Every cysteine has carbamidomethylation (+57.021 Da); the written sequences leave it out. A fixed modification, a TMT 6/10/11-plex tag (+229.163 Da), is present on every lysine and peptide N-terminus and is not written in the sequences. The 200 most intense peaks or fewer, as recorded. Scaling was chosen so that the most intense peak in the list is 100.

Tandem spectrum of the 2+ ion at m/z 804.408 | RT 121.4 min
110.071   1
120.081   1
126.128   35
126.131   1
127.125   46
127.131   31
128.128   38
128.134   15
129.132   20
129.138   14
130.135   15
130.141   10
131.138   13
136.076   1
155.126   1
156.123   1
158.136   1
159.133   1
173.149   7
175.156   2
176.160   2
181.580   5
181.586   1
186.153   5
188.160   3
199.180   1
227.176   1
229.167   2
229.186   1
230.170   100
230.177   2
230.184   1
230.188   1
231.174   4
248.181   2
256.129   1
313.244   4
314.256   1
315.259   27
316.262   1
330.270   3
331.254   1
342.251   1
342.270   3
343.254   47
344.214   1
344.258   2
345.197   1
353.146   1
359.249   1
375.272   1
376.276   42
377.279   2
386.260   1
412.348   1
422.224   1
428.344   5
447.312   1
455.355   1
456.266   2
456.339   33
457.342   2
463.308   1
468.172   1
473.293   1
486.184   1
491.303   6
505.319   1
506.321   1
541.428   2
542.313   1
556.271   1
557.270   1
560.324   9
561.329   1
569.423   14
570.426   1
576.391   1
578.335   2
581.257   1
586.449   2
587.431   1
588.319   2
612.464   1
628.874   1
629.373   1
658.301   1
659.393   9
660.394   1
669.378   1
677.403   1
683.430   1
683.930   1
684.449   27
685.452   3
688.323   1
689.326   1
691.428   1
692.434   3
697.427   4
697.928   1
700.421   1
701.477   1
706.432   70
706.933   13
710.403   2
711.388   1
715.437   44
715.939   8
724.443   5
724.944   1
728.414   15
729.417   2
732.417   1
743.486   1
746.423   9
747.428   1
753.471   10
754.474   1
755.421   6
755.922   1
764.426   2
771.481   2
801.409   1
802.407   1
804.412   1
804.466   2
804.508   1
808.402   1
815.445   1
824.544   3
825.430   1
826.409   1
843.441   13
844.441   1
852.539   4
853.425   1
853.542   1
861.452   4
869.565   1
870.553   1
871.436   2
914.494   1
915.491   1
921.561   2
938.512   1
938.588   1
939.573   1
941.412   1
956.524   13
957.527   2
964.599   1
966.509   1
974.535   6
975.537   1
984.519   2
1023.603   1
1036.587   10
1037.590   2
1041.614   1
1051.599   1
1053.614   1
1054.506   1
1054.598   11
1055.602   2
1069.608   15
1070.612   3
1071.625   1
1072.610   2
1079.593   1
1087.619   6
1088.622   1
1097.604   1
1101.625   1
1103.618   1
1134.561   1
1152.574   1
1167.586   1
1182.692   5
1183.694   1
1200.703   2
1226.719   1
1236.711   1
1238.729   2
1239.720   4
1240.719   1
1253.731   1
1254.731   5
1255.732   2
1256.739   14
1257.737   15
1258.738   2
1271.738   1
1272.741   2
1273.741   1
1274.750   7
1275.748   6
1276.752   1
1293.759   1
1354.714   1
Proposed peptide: IILDS(+79.97)VS(+79.97)DK - confident
Calculated mass: 1606.8026 Da | Intensity explained: 56% | Bonds covered: 7 of 8 | Protein: DNA mismatch repair protein (PF3D7_0505500, Q8I447) | Position in protein: 252-260 | Neutral mass: 1606.801 Da | Order not fixed by the main ion series: S5-V6
Assignments:
tag ion 230.17
b1+ 343.25
reporter ion 127.13
y1+ 376.28
reporter ion 128.13
reporter ion 126.13
b2+ 456.34
reporter ion 127.13
b4+ 684.45
a1+ 315.26
reporter ion 129.13
reporter ion 128.13
reporter ion 130.14
reporter ion 129.14
b3+ 569.42
reporter ion 131.14
reporter ion 130.14
b5-H3PO4+ 753.47
y4-H3PO4+ 659.39
y3-H3PO4+ 560.32
y2+ 491.30
prec-H3PO4++ 755.42
a2+ 428.34
b6-H3PO4+ 852.54
b4+ iso1 685.45
y1+ iso1 377.28
b2+ iso1 457.34
a3+ 541.43
b1+ iso1 344.26
b3+ iso1 570.43
y2-H2O+ 473.29
prec-H3PO4++ iso1 755.92
y3+ 658.30
prec++ 804.41
y1-NH3+ 359.25
b5-H3PO4+ iso1 754.47
b8-H3PO4+ 1134.56
y4-H3PO4+ iso1 660.39
a1+ iso1 316.26
y8-H3PO4+ 1167.59
y3-H3PO4+ iso1 561.33
y7-H3PO4+ 1054.51
reporter ion 126.13
y6-H3PO4+ 941.41
b6-H3PO4+ iso1 853.54

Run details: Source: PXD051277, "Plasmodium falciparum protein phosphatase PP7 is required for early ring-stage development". The sample originates from Plasmodium falciparum 3D7. Experimental condition: strain: 3D7 DiCre PP7-HA:loxP; material: schizonts (saponin-lysed parasite pellet); medium: RPMI 1640 with Albumax II in human erythrocytes; extract: SMOAC phosphopeptide enrichment, basic reversed-phase fractionation; tmt channels: vehicle (DMSO) vs rapamycin-induced PP7 disruption, 5 each; fraction: fraction 4. The protease here was trypsin. The fragmentation method was HCD, and the measurements were made on Orbitrap Eclipse.